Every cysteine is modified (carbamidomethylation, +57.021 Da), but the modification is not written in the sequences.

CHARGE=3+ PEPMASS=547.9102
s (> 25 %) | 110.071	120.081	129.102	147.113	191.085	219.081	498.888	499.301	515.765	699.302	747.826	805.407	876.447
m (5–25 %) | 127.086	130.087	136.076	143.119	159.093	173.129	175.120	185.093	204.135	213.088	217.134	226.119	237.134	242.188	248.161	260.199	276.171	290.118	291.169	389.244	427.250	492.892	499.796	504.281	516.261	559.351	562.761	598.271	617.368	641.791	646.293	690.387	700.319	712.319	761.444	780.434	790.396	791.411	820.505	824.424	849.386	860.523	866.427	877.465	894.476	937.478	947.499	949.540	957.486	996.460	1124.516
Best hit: FPDSAGAFHYEESGK
ID confidence: 0.99
PTMs: none
Theoretical neutral mass: 1640.7107 Da
Mass error: -1.2 ppm
Matched intensity: 48%
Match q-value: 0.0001
Observed mass: 1640.709 Da
Identified fragments:
- 147.113: y1
- 204.135: y2
- 291.169: y3
- 712.319: y6
- 849.386: y7
- 996.460: y8
- 1124.516: y10
- 562.761: y10++
- 598.271: y11++
- 641.791: y12++
- 699.302: y13++
- 747.826: y14++
- 498.888: y14+++
- 646.293: b7
- 129.102: y1-H2O
- 130.087: y1-NH3
- 217.134: a2
- 110.071: immonium H
- 120.081: immonium F
- 136.076: immonium Y
Likely interfering peptide: M(ox)AADMAVELK, 2+, precursor 547.76. Ions: b2 219.081, y2 260.199, b3 290.118, y3 389.244, y5 559.351, y6 690.387

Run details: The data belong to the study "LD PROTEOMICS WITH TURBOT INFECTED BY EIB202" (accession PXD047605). Taxon: Scophthalmus maximus. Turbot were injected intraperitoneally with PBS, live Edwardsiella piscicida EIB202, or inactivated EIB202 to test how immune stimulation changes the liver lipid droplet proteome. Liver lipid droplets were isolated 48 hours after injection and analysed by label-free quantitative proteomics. The sample: material: liver lipid droplets; time: 48 hours post-injection; treatment: PBS injection (control). Digestion: trypsin. The peptide ions were fragmented by HCD; the mass spectrometer was Q Exactive HF.